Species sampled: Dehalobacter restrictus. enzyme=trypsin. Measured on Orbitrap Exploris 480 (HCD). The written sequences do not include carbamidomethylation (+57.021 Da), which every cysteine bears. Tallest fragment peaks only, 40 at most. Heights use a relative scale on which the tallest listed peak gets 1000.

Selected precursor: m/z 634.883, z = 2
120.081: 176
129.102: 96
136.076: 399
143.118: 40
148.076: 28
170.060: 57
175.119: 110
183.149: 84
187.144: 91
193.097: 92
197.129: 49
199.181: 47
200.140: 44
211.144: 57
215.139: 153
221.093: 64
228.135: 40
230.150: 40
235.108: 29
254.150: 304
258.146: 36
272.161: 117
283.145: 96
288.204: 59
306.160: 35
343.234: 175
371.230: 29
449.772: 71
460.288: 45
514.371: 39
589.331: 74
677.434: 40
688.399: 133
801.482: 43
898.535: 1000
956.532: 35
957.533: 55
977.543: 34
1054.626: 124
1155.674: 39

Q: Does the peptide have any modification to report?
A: None to report.

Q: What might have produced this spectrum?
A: ITGVPIVELATR - confident

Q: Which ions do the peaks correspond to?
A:
m/z 175.119: y1+
m/z 183.149: internal-PI-CO
m/z 187.144: a2+
m/z 197.129: b2-H2O+
m/z 211.144: internal-PI
m/z 215.139: b2+
m/z 254.150: b3-H2O+
m/z 258.146: internal-TGV
m/z 272.161: b3+
m/z 343.234: a4+
m/z 371.230: b4+
m/z 449.772: y8++
m/z 460.288: y4+
m/z 589.331: y5+
m/z 688.399: y6+
m/z 801.482: y7+
m/z 898.535: y8+
m/z 1054.626: y10+
m/z 1155.674: y11+

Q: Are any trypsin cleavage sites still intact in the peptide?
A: None were missed.